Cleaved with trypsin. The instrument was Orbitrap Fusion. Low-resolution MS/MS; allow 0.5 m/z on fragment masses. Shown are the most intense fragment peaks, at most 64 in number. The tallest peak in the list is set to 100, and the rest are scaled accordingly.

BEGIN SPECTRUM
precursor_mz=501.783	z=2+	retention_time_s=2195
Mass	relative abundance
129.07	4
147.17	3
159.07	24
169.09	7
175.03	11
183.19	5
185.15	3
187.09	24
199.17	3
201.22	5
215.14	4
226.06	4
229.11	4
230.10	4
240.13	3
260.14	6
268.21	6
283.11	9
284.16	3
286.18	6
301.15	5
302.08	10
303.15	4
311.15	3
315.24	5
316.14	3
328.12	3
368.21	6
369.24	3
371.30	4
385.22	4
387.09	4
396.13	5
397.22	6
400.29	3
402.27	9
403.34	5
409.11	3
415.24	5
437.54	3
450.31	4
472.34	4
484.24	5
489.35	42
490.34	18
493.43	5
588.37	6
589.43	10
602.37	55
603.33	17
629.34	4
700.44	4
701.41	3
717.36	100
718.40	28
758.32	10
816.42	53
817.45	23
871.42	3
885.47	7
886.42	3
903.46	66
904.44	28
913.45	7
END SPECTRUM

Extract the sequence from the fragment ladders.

Given a precursor m/z of 501.783 and a charge of 2+, the neutral mass equals 1001.551 Da.

y series from the C-terminal end, starting value H2O + H+ (19.018):
y1 175.03: +156.01 = R
y2 303.15: +128.12 = K/Q
y3 402.27: +99.12 = V
y4 489.35: +87.08 = S
y5 602.37: +113.02 = L/I
y6 717.36: +114.99 = D
y7 816.42: +99.06 = V
y8 903.46: +87.04 = S
Subtract the last y ion from the whole peptide (MH+): 99.10 = V

We match the spectrum to VSVDLSVQR, calculated mass 1001.551 Da. The steps do not tell L from I or K from Q, so the letters chosen there are not shown by the ladders.

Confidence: almost certain, 99%
Fragment annotation: y_6 717.36 | y_8 903.46 | y_5 602.37 | y_7 816.42 | y_4 489.35 | y_8 M+1 904.44 | y_6 M+1 718.40 | b_2 187.09 | a_2 159.07 | y_7 M+1 817.45 | y_4 M+1 490.34 | y_5 M+1 603.33 | y_1 175.03 | y_5^2 302.08 | y_3 402.27 | b_2-H2O 169.09 | y_8-H2O 885.47 | b_3-H2O 268.21 | y_2 303.15 | y_4-NH3 472.34 | y_3-NH3 385.22